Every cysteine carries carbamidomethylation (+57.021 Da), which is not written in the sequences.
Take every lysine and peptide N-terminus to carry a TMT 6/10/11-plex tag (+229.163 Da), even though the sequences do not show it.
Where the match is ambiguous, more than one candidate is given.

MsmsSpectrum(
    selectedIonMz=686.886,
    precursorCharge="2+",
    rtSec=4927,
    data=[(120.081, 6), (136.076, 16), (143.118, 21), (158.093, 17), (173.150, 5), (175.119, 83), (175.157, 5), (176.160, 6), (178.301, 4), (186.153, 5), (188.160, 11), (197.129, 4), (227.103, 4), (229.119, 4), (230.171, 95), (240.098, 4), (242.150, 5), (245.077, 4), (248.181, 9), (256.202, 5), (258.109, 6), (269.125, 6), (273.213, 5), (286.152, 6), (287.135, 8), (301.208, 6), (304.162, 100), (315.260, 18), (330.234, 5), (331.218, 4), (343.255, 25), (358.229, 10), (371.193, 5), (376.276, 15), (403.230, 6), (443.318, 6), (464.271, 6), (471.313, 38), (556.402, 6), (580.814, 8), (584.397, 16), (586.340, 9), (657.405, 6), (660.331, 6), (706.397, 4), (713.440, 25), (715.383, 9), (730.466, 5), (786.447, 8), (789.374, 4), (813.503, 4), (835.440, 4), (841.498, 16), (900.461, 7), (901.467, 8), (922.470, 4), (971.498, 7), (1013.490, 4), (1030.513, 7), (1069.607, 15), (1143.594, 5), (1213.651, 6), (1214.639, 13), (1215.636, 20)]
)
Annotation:
y1 +R: 175.12
y2 +E: 304.16
y5 +QLD: 660.33
y6 +E: 789.37
y8 +QL: 1030.51
b1 +L: 343.26
b2 +Q: 471.31
b3 +L: 584.40
b4 +E: 713.44
b5 +Q: 841.50
b7 +LD: 1069.61
y1-NH3: 158.09
y2-H2O: 286.15
y2-NH3: 287.14
y8-NH3: 1013.49
a1: 315.26
a2: 443.32
a3: 556.40
a5: 813.50
internal-LD: 229.12
internal-EQ-H2O: 240.10
internal-QL: 242.15
internal-DE: 245.08
internal-EQ: 258.11
internal-QLE: 371.19
tag ion: 230.17
Interpretation: LQLEQLDER 99%
Modifications: only the fixed ones; Calculated mass: 1371.7561 Da; Intensity explained: 65%; Backbone bonds with an ion: 7 of 8; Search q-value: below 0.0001; From protein: Nesprin-1 (Syne1, Q6ZWR6); Protein positions: 1735-1743; Protein's organism: Mus musculus; Observed mass: 1371.757 Da

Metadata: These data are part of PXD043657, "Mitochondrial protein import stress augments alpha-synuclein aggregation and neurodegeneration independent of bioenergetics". Biological source: Mus musculus. Recorded for this sample: material: spinal cord, Triton X-100 insoluble fraction; extract: 0.5% Triton X-100 insoluble fraction. Proteolytic enzyme: trypsin. The instrument was Orbitrap Fusion Lumos.